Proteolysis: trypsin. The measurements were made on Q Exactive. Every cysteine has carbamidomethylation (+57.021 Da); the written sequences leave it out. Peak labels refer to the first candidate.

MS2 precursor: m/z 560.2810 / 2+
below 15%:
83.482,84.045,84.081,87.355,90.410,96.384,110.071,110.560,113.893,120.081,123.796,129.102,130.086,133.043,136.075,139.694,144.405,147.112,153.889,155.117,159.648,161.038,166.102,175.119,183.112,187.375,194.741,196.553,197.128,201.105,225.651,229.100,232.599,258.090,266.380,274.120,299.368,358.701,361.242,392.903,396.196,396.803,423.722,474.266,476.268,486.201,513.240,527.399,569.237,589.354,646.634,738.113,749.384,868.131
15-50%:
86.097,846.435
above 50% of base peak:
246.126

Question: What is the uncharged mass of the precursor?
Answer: First m/z − 1.00728, then × 2: 1118.547 Da.

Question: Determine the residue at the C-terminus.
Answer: Lysine (K).

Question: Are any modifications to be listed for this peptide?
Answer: The answer is no.

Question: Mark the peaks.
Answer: 147.112 y1; 361.242 y3; 476.268 y4; 589.354 y5; 749.384 y6; 846.435 y7; 423.722 y7++; 274.120 b2; 129.102 y1-H2O; 130.086 y1-NH3; 133.043 a1; 246.126 a2; 258.090 PC internal; 486.201 PCLD internal; 84.081 imm. K-NH3; 86.097 imm. L/I

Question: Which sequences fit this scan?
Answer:
1. CIPCLDTIK	confident, 99%

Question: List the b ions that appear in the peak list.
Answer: b2.

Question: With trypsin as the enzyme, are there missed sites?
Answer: None were missed.

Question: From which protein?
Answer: 60 kDa heat shock protein, mitochondrial (HSPD1, A0A671YK64), residues 447 to 455 (shared; other genes: 1).